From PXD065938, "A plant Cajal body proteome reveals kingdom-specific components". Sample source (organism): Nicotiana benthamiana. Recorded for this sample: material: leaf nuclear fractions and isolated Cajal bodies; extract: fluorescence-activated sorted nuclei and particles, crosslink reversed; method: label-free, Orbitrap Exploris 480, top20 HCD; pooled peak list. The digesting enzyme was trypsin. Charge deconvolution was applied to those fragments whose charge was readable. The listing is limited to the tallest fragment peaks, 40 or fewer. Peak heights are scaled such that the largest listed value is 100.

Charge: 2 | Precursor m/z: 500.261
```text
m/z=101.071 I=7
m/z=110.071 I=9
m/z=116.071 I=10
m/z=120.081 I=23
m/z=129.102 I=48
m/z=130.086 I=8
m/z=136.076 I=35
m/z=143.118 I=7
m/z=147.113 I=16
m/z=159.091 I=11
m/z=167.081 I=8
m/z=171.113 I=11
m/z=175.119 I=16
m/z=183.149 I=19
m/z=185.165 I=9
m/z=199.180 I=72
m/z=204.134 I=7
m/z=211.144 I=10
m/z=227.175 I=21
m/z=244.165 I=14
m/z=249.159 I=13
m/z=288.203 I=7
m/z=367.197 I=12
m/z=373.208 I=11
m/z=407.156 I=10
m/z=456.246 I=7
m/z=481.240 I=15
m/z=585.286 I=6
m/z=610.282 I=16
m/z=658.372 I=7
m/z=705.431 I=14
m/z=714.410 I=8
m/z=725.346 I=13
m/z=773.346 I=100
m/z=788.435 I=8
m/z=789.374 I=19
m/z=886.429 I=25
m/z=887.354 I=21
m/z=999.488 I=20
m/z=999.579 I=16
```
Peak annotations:
129.102: y1-18
130.086: y1-17
136.076: imm. Y
147.113: y1
199.180: a2
204.134: y2
227.175: b2
367.197: y3
407.156: YEN internal
481.240: y4
610.282: y5
773.346: y6
886.429: y7
Peptide call: LLYENYGK, 99%
PTMs: none | Molecular formula: C47H70N10O14 | Matched intensity: 54% | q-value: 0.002